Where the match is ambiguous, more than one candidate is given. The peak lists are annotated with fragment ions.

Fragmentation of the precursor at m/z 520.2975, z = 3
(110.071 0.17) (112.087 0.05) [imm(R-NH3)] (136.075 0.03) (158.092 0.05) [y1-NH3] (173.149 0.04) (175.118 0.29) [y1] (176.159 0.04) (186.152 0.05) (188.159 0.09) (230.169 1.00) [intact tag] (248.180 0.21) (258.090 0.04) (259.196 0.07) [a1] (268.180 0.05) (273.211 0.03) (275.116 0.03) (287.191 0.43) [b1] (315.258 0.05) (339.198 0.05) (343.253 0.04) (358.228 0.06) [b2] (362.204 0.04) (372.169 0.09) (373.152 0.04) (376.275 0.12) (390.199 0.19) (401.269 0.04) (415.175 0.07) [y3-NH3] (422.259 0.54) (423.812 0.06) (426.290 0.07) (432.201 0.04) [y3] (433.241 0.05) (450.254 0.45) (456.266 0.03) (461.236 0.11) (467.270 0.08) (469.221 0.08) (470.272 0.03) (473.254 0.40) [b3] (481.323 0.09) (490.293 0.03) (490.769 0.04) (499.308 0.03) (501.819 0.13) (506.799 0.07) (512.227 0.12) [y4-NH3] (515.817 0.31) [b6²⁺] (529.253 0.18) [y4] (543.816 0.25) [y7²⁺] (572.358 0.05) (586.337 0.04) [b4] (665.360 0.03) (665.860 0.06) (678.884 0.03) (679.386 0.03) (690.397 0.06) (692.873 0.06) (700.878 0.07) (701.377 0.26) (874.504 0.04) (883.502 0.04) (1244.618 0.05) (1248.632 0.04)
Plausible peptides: {"[TMT6plex]-GADLSK[TMT6plex]PPC[Carbamidomethyl]R": "99%"}
Modifications: a TMT 6/10/11-plex tag on the N-terminus, a TMT 6/10/11-plex tag on K6 and carbamidomethylation on C9 | Chemical formula: C61[13C]8H117N17[15N]2O19S | Monoisotopic mass: 1557.8703 Da | Explained intensity: 45%

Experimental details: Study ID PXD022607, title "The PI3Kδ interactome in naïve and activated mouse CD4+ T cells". The sample is from Mus musculus. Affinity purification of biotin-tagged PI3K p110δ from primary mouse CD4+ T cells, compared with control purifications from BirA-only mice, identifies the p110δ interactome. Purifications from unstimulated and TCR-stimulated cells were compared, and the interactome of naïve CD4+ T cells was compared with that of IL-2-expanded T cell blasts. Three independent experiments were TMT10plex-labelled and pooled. Recorded for this sample: material: CD4+ T cell blasts; extract: streptavidin affinity purification; mixed: p110δ-AviTag vs control pull-down, unstimulated vs TCR-stimulated. Peptides were produced with trypsin as the protease. MS/MS on Q Exactive Plus, fragmentation by HCD.